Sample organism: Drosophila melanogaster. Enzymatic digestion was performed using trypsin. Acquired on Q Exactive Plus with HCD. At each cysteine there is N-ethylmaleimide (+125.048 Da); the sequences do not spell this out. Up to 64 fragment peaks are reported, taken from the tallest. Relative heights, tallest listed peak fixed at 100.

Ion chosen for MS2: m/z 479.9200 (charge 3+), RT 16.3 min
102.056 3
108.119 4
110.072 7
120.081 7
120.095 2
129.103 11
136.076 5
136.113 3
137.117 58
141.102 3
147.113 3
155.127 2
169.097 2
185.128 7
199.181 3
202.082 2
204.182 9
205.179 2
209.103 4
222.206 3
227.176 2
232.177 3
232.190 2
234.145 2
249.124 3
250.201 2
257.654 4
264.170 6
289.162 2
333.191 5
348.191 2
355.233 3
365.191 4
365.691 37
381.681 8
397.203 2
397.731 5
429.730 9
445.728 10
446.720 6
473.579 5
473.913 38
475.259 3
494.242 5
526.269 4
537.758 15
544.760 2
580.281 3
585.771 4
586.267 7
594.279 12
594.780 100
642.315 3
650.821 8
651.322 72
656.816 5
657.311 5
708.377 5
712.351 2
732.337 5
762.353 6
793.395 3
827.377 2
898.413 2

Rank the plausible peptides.
K[Label:13C(6)15N(2)]INSAADSER[Label:13C(6)15N(4)]YR[Label:13C(6)15N(4)]
Confidence: 99%

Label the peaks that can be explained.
{"594.780": "y10(2+)", "651.322": "y11(2+)", "473.913": "precursor-H2O(3+)", "365.691": "y5(2+)", "537.758": "y9(2+)", "185.128": "y1", "586.267": "y10-NH3(2+)", "708.377": "b7", "136.076": "Y immonium", "494.242": "y8(2+)", "585.771": "y10-H2O(2+)", "257.654": "y3(2+)", "102.056": "E immonium", "222.206": "a2", "642.315": "y11-H2O(2+)", "250.201": "b2", "202.082": "internal NS", "348.191": "y2", "232.190": "b2-H2O"}

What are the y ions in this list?
y1, y2, y3, y5, y8, y9, y10 and y11.

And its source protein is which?
Replication protein A 70 kDa DNA-binding subunit (RPA1, Q24492), residues 32 to 43.

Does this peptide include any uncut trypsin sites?
None were missed.